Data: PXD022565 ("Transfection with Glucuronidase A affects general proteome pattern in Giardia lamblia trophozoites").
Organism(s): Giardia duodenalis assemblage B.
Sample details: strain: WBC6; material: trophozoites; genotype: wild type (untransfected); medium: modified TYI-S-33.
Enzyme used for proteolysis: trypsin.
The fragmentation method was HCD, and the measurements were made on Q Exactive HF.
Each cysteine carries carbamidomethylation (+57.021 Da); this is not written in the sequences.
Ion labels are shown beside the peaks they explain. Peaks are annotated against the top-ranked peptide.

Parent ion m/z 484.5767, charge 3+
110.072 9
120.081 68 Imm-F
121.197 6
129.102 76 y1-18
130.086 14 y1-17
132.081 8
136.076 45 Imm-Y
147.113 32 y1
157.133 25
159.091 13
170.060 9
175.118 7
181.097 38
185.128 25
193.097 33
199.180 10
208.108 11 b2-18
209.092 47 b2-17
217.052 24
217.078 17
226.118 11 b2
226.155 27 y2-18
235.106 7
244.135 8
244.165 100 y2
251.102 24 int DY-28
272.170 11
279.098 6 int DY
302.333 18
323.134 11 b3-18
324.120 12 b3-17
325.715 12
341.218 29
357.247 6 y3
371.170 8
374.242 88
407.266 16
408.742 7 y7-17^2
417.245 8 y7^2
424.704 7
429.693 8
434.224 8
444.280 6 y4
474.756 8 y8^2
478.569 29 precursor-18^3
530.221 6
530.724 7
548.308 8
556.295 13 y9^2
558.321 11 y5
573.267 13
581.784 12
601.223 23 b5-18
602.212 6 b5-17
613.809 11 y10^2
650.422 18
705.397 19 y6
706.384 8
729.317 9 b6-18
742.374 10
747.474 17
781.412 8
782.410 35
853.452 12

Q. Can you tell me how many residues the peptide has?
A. Its length is 12 residues.

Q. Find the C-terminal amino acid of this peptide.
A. Residue: lysine (K).

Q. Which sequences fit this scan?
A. QPDYDKFNSLPK
P(correct): 99%

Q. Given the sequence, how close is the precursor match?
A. The calculated m/z equals 484.5770; accordingly, the error equals -0.7 ppm.

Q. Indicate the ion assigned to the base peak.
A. The identity of the m/z 244.165 peak is y2: the last 2 residues (PK), charge 1+.

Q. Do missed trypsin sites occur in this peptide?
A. 1 altogether: after K6.

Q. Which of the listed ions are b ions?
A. b2.